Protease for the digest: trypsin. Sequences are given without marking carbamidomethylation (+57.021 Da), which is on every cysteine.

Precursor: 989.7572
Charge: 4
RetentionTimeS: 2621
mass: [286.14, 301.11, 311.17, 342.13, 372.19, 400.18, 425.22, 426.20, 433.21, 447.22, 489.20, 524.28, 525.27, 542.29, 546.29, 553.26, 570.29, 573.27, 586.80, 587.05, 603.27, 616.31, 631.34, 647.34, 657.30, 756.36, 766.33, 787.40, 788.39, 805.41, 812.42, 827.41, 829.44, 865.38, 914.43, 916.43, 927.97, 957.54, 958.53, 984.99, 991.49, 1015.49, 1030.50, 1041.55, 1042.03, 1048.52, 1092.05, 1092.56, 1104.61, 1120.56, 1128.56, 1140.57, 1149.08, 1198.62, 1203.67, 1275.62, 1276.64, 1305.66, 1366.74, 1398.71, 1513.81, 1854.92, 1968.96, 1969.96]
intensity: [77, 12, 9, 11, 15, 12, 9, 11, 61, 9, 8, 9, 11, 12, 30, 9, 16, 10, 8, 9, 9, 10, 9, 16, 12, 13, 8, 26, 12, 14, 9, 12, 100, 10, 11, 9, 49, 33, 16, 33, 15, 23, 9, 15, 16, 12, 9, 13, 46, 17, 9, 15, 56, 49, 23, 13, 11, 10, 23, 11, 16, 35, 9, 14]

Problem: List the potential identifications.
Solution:
1. DAVFITSAWGLGENVVGGTINPDEFYVFKPTLEQNK, highly likely, 90%

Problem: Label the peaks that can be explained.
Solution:
631.34,y5
829.44,y7
957.54,y8
1104.61,y9
1203.67,y10
1366.74,y11
1513.81,y12
1854.92,y15
927.97,y15^2
1968.96,y16
984.99,y16^2
1092.05,y18^2
1120.56,y19^2
1149.08,y20^2
1198.62,y21^2
286.14,b3
433.21,b4
546.29,b5
647.34,b6
805.41,b8
991.49,b9
1048.52,b10
372.19,y3-17
812.42,y7-17
1140.57,y20-17^2
787.40,b8-18
1030.50,b10-18
301.11,GEN internal
342.13,PDE internal
400.18,GENV internal
489.20,PDEF internal
1092.56,y18^2 M+1
1969.96,y16 M+1